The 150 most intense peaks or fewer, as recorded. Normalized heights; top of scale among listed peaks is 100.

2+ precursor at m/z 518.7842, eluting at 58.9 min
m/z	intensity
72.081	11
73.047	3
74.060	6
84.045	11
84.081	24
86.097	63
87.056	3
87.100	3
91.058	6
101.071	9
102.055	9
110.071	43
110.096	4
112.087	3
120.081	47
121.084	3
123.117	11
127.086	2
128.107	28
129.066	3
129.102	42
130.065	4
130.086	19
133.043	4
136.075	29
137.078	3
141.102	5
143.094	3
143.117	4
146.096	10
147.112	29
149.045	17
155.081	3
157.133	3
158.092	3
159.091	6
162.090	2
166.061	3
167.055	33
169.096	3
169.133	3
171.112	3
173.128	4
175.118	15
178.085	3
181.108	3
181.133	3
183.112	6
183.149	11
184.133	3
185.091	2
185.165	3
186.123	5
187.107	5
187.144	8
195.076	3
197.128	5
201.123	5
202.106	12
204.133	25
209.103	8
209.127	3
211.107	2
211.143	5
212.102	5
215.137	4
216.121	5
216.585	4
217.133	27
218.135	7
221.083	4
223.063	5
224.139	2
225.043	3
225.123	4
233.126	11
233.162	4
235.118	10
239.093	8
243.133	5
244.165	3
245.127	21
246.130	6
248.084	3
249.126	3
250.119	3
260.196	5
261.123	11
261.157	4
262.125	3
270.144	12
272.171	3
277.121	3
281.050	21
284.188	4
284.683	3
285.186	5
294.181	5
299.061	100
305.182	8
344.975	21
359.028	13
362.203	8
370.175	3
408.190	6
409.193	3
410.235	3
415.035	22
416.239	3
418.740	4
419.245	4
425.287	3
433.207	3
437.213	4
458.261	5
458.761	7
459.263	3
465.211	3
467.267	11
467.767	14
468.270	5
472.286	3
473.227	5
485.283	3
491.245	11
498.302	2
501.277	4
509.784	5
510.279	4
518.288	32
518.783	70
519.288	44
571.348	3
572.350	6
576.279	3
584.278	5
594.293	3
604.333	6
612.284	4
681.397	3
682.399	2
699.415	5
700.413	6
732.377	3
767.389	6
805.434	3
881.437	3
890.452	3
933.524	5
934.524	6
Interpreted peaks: 147.11 [y1] | 204.13 [y2] | 305.18 [y3] | 465.21 [y4] | 612.28 [y5] | 425.29 [b3] | 572.35 [b4] | 732.38 [b5] | 890.45 [b7] | 129.10 [y1-H2O] | 130.09 [y1-NH3] | 186.12 [y2-H2O] | 187.11 [y2-NH3] | 437.21 [b7-NH3²⁺] | 518.78 [precursor²⁺] | 74.06 [imm. T] | 84.08 [imm. K-NH3] | 86.10 [imm. L/I] | 112.09 [imm. R-NH3] | 120.08 [imm. F] | 133.04 [imm. C(cam)] | 87.10 [imm. L/I isotope] | 121.08 [imm. F isotope] | 519.29 [precursor²⁺ isotope]
Assignment: (+42.01)-RLLFC(+57.02)TGK
Conf.: leaning

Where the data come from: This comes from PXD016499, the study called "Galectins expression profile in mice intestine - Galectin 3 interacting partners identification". The sample is from Mus musculus. Experimental condition: strain: C57BL/6; material: jejunum enterocytes. Peptides were produced with trypsin as the protease. Note that fragmentation was by HCD.